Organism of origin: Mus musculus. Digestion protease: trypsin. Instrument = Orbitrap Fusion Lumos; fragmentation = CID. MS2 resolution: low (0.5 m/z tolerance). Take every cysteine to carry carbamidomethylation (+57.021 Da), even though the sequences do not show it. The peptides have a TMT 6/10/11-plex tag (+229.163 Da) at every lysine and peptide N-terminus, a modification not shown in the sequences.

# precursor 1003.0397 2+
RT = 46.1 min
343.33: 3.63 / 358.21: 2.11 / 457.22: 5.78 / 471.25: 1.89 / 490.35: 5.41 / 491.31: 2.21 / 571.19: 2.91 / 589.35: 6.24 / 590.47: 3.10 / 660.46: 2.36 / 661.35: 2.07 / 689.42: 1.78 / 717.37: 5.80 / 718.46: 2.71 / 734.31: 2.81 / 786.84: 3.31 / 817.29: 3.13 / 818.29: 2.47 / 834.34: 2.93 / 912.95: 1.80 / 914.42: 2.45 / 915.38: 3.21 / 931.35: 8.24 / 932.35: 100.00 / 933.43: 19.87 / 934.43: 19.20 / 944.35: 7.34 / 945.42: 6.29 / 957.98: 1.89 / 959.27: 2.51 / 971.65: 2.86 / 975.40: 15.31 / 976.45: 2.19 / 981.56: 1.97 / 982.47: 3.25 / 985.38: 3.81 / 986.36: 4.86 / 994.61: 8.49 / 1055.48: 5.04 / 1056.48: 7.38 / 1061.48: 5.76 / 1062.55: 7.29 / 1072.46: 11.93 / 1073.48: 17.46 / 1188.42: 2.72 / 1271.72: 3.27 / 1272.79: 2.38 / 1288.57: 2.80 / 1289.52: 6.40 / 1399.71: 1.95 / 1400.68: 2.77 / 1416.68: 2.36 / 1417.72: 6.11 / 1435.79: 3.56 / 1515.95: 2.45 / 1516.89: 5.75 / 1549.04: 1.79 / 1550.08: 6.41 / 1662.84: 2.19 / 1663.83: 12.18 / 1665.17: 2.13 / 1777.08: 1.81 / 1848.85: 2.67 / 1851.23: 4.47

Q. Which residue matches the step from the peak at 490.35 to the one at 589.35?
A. Difference 99.00, in line with valine (V) (residue mass 99.07).

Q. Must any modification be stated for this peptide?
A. Nope.

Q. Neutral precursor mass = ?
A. Neutral mass: 2004.065 Da; formula: (m/z − 1.00728) × 2.

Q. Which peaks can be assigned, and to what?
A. 457.22 is y4 | 490.35 is b2 | 491.31 is b2 M+1 | 571.19 is y5 | 589.35 is b3 | 590.47 is b3 M+1 | 689.42 is a4 | 717.37 is b4 | 718.46 is b4 M+1 | 734.31 is y6 | 915.38 is b6-H2O | 933.43 is b6 | 944.35 is y8 | 1055.48 is y9-NH3 | 1061.48 is b7 | 1072.46 is y9 | 1271.72 is b9 | 1272.79 is b9 M+1 | 1288.57 is y11 | 1417.72 is b10-NH3 | 1662.84 is y14

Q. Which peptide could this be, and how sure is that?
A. IFVQTDQPIYNPGQR
Match confidence: secure
Close rivals: none in contention

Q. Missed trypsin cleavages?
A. Zero missed sites.

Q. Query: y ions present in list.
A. y4, y5, y6, y8, y9, y11 and y14.